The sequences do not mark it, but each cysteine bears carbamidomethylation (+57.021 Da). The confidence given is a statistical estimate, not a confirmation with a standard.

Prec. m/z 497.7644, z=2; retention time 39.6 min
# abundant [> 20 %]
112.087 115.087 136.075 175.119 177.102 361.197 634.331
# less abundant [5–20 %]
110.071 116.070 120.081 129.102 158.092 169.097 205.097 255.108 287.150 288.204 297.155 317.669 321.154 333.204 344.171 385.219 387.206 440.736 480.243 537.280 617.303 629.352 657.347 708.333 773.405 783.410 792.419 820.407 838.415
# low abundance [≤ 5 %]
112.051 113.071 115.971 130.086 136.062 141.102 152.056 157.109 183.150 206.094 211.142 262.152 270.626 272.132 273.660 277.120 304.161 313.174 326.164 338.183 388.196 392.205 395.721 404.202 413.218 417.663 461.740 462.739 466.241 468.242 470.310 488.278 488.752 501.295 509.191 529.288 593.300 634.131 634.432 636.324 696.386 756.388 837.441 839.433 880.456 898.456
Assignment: GFRPAQYR (99%)
Modifications: none | Molecular formula: C45H67N15O11 | Backbone bonds with an ion: 6 of 7 | From protein: Alanine racemase (alr, Q1LNJ3) | Species: Cupriavidus metallidurans | Specificity: one end was not made by the enzyme | Stretches of unproven order: G1-F2
What each peak is:
immonium R-NH3 112.087
immonium F 120.081
immonium Y 136.075
internal PA-CO 141.102
y1-H2O 157.109
y1-NH3 158.092
internal PA 169.097
y1 175.119
a2 177.102
b2 205.097
internal PAQ 297.155
y5++ 317.669
y2-NH3 321.154
a3 333.204
y2 338.183
b3-NH3 344.171
b3 361.197
y6-NH3++ 387.206
y6++ 395.721
y3 466.241
a5 501.295
b5 529.288
y4 537.280
y5-NH3 617.303
a6 629.352
y5 634.331
b6 657.347
y6-NH3 773.405
a7 792.419
b7 820.407

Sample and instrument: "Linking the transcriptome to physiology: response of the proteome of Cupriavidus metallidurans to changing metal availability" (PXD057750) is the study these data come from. Organism: Cupriavidus metallidurans CH34. Sample conditions: medium: Tris-buffered mineral salt medium with sodium gluconate. The enzyme used for digestion was trypsin. Which instrument and fragmentation? Orbitrap Exploris 480 and HCD.